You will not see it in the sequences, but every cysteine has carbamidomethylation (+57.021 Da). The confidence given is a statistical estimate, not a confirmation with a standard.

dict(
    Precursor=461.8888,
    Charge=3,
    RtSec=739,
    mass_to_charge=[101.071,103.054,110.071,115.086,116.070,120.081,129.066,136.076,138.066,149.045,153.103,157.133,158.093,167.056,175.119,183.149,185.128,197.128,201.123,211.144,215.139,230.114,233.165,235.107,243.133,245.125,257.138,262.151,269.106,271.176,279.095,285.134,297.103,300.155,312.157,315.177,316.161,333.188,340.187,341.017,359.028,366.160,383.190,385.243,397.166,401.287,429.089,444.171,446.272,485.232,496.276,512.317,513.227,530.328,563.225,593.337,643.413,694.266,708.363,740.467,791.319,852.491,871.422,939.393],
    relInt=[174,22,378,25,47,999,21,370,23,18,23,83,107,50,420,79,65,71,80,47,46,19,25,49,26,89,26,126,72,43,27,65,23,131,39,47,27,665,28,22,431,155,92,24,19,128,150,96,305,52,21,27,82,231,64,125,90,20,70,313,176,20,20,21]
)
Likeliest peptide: PMHFYDFLASR (high)
Modifications: none
Precursor mass error: +0.3 ppm
Cleavages seen: 8 of 10
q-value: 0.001
Residues whose order the peaks leave open: P1-H3
Matched peaks:
ion	m/z
y1	175.119
y2	262.151
y3	333.188
y4	446.272
y5	593.337
y6	708.363
y7	871.422
b3	366.160
b4	513.227
b6	791.319
y1-NH3	158.093
y2-NH3	245.125
y3-H2O	315.177
y3-NH3	316.161
a4	485.232
int(LA-CO)	157.133
int(LA)	185.128
int(HF-CO)	257.138
int(MH)	269.106
int(YD)	279.095
int(HF)	285.134
int(HFYD)	563.225
imm(H)	110.071
imm(F)	120.081
imm(Y)	136.076

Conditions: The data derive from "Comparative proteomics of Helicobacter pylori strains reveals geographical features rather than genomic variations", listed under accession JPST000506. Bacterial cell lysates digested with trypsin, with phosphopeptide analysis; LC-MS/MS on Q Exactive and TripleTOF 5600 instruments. Recorded for this sample: organism: Helicobacter pylori. The protease here was trypsin.